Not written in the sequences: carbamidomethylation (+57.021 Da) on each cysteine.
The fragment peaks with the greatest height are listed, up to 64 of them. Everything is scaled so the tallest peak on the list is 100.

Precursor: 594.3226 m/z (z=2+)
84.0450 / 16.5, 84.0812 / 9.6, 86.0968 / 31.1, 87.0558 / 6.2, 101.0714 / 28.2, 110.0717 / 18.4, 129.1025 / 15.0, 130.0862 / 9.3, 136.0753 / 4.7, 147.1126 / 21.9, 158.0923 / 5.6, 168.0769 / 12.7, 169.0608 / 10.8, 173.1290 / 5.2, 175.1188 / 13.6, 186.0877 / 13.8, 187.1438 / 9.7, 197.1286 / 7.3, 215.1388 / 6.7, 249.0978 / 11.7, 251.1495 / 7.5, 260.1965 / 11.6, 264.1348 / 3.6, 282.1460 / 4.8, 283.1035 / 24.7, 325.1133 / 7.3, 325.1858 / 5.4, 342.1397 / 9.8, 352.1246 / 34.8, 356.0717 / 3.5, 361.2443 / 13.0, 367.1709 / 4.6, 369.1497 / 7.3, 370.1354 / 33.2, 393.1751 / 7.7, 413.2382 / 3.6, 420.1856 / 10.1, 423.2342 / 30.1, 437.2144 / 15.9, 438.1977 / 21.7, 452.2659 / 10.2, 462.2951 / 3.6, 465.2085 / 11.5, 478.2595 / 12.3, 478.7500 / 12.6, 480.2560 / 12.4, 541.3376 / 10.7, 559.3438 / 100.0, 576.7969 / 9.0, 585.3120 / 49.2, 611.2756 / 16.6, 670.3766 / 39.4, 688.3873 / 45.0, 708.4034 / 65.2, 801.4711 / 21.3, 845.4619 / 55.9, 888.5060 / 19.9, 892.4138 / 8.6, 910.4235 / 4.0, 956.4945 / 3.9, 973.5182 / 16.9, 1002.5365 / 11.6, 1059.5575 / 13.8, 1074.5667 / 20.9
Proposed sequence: QGNSIEPTTLK (confidence 0.90)
Mods: none; Elemental formula: C50H86N14O19; Cleavages seen: 10 of 10; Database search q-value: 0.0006; Protein: Protein PBN1 (SMACR_08100, A0A8S8ZMP2); Residues: 44-54; Taxon: Sordaria macrospora; Measured neutral mass: 1186.631 Da; Residues whose order the peaks leave open: none
Peak assignments:
imm. E-H2O: 84.0450
imm. K-NH3: 84.0812
imm. L/I: 86.0968
imm. N: 87.0558
a1+: 101.0714
y1-H2O+: 129.1025
y1-NH3+: 130.0862
y1+: 147.1126
a2+: 158.0923
b2-H2O+: 168.0769
b2-NH3+: 169.0608
b2+: 186.0877
TL-CO internal: 187.1438
TL-H2O internal: 197.1286
TL internal: 215.1388
y2+: 260.1965
b3-NH3+: 283.1035
y3+: 361.2443
b4-H2O+: 369.1497
b4-NH3+: 370.1354
PTTL internal: 413.2382
y4+: 462.2951
y5-H2O+: 541.3376
y5+: 559.3438
p-H2O++: 585.3120
b6-H2O+: 611.2756
y6-H2O+: 670.3766
y6+: 688.3873
y7+: 801.4711
y8+: 888.5060
b9-H2O+: 910.4235
y9+: 1002.5365
y10+: 1059.5575

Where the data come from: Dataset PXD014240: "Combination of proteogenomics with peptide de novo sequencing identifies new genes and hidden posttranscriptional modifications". Species of origin: Sordaria macrospora. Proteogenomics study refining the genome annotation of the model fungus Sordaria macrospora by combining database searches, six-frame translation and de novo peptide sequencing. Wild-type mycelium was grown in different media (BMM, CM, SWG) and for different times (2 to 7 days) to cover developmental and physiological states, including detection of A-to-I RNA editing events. Sample conditions: strain: R19027 (wild type); genotype: wild type; genome: PRJNA391581; material: mycelium; time: 7 days; medium: BMM liquid medium; method: trypsin digestion, pH 8. Proteins were subjected to digestion with trypsin.